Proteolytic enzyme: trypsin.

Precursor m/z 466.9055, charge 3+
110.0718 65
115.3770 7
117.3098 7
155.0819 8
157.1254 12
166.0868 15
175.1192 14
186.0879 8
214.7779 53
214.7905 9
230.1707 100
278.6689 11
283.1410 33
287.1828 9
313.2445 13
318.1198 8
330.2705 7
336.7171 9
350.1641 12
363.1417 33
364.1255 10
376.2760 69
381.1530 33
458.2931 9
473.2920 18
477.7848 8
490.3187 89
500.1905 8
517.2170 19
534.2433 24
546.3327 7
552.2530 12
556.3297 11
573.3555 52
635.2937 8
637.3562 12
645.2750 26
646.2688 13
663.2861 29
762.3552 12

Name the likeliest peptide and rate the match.
ENHPGQVM(+15.99)NK(+229.16)
Est. probability: 99%

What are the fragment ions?
110.0718 [imm(H)], 155.0819 [PG internal], 186.0879 [GQ internal], 230.1707 [intact tag], 283.1410 [PGQ internal], 363.1417 [b3-H2O], 364.1255 [b3-NH3], 376.2760 [y1], 381.1530 [b3], 473.2920 [y2-NH3], 490.3187 [y2], 517.2170 [b5-H2O], 573.3555 [y3-CH4SO], 635.2937 [a6], 637.3562 [y3], 645.2750 [b6-H2O], 663.2861 [b6], 762.3552 [b7]

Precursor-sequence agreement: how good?
Theory gives m/z 466.9048; the error is then +1.6 ppm.

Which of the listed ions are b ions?
b3, b6 and b7.

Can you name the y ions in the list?
y1, y2 and y3.